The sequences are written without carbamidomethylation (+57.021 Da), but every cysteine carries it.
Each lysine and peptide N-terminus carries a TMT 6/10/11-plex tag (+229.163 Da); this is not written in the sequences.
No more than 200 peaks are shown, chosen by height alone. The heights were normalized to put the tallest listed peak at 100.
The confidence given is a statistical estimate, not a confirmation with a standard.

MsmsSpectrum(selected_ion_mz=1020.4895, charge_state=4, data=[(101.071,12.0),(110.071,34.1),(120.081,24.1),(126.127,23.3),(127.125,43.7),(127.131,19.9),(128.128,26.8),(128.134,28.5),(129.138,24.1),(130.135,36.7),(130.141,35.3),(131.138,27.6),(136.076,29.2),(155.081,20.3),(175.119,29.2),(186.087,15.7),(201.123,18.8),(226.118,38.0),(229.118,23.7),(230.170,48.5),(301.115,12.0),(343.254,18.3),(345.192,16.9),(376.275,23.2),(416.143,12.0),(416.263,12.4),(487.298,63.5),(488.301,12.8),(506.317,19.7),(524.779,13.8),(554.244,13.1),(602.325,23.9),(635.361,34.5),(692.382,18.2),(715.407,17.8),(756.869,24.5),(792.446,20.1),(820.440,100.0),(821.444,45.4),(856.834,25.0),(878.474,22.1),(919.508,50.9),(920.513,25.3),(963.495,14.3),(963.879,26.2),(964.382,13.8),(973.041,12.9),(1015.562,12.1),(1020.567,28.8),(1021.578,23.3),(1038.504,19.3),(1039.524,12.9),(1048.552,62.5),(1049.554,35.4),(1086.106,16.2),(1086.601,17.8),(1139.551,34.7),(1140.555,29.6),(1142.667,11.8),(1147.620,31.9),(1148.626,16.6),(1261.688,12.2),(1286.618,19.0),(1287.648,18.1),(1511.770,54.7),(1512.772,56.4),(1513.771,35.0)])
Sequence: IYEGQVEVNGDEYNVESIDGQPGAFTCYLDAGLAR
Assignment confidence: 0.99
Chemical formula: C175[13C]4H269N44[15N]O62S
Calculated monoisotopic mass: 4077.9105 Da
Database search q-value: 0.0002
Order not shown by the fragments: N9-A24, G32-A34
Peak labels:
101.071: immonium Q
120.081: immonium F
126.127: tag reporter
127.125: tag reporter
127.131: tag reporter
128.128: tag reporter
128.134: tag reporter
129.138: tag reporter
130.135: tag reporter
130.141: tag reporter
131.138: tag reporter
136.076: immonium Y
155.081: int(PG)
175.119: y1
186.087: int(GQ)
201.123: int(SI)
226.118: int(QP)
229.118: int(VE)
230.170: tag ion
301.115: int(DGQ)
343.254: b1
416.143: int(NGDE)
416.263: y4
487.298: y5
488.301: y5 13C
506.317: b2
602.325: y6
635.361: b3
692.382: b4
715.407: y7
792.446: a5
820.440: b5
821.444: b5 13C
878.474: y8
919.508: b6
920.513: b6 13C
1038.504: y9
1048.552: b7
1049.554: b7 13C
1139.551: y10
1140.555: y10 13C
1147.620: b8
1148.626: b8 13C
1286.618: y11

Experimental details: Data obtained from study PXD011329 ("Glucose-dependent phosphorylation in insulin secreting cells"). The sample analysed here came from Rattus norvegicus. The sample: strain: INS-1E; material: cell lysate; medium: Krebs-Ringer bicarbonate HEPES buffer; extract: TiO2 phosphopeptide-enriched; multiplexed conditions: high glucose 16.7 mM and low glucose 2.5 mM at 5, 30 and 60 min. The proteins underwent trypsin digestion. Run on LTQ Orbitrap Elite.